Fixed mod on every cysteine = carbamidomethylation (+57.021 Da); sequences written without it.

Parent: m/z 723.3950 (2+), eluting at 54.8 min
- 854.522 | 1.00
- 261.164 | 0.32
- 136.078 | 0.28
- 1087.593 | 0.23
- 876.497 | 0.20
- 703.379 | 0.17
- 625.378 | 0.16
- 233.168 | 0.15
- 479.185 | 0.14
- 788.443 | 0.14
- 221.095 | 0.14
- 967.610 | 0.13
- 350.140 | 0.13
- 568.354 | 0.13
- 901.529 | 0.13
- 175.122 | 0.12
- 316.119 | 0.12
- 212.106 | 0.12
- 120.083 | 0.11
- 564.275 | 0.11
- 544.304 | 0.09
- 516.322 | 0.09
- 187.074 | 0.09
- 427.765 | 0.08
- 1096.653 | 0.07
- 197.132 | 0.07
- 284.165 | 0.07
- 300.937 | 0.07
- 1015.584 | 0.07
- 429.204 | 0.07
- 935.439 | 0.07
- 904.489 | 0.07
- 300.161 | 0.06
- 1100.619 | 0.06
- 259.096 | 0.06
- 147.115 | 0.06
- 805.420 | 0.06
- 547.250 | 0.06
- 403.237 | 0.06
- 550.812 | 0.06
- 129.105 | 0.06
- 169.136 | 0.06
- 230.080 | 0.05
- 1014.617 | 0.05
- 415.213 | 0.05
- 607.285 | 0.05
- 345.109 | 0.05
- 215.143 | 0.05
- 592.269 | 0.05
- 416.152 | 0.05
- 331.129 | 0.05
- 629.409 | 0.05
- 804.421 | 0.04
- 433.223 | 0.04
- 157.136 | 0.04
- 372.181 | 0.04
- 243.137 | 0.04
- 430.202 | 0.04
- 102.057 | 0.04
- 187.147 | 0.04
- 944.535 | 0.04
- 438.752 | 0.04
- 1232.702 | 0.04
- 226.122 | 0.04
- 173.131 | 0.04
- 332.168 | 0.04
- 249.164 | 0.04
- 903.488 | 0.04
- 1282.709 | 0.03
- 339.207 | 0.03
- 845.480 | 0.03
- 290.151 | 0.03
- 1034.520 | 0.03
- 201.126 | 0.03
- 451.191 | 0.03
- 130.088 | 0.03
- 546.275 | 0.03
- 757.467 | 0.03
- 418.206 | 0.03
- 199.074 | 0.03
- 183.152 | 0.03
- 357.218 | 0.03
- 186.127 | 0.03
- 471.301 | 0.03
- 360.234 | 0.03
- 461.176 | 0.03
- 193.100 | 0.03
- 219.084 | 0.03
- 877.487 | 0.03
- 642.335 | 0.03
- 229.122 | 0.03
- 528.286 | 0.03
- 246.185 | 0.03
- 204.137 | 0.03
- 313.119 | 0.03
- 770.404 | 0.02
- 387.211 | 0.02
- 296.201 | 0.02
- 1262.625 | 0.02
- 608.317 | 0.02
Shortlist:
1) YGEELPQIIIDR (confident, 99%)
Modifications: none
Calculated monoisotopic mass: 1444.7562 Da
Mass error: +13.3 ppm
Matched intensity: 39%
Cleavages seen: 11 of 11
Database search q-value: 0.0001
Protein: DNA polymerase III PolC-type (polC, A0A1D2JQL0)
Precursor neutral mass: 1444.775 Da
Identified fragments: 102.06 imm(E); 136.08 imm(Y); 175.12 y1; 193.10 a2; 221.10 b2; 290.15 y2; 316.12 int GEE; 339.21 int LPQ; 350.14 b3; 372.18 int EEL; 403.24 y3; 427.77 y7++; 429.20 int GEEL; 451.19 a4; 461.18 b4-H2O; 479.19 b4; 516.32 y4; 564.28 a5; 592.27 b5; 629.41 y5; 757.47 y6; 854.52 y7; 967.61 y8; 1096.65 y9; 1282.71 y11

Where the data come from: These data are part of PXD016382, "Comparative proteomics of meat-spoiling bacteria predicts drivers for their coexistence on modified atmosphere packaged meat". Recorded for this sample: material: bacterial cells; medium: meat simulation medium; time: exponential growth phase. Protease used: trypsin. Acquisition details: instrument Q Exactive HF-X, fragmentation HCD.